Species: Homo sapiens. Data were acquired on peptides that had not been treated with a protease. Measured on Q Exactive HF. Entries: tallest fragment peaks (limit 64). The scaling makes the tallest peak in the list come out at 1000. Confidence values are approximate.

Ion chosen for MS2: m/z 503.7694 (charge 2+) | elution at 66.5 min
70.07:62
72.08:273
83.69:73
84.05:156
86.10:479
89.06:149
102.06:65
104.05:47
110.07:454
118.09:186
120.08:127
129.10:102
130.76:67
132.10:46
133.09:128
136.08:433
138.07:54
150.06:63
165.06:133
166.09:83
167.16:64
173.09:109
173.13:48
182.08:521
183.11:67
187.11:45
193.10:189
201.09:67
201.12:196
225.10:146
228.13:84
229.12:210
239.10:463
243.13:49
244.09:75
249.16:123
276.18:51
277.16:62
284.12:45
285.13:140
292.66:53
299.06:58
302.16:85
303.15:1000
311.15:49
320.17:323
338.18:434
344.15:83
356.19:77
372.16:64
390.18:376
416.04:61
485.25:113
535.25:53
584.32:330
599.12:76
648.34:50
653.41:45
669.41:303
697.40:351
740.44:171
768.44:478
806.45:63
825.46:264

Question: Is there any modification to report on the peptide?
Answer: No, none.

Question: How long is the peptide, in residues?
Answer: It has 9 residues.

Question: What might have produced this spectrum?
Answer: DLRAQIAGY
ID confidence: 99%
Competing matches: none in contention

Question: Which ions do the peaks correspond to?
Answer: 84.05: Imm-Q-NH3, 86.10: Imm-L/I, 136.08: Imm-Y, 182.08: y1, 201.12: a2, 229.12: b2, 239.10: y2, 292.66: b5 2+, 584.32: b5, 669.41: a6, 697.40: b6, 740.44: a7, 768.44: b7, 825.46: b8

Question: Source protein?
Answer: Pre-mRNA-processing-splicing factor 8 (PRPF8, Q6P2Q9), residues 2119 to 2127.

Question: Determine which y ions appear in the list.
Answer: y1 and y2.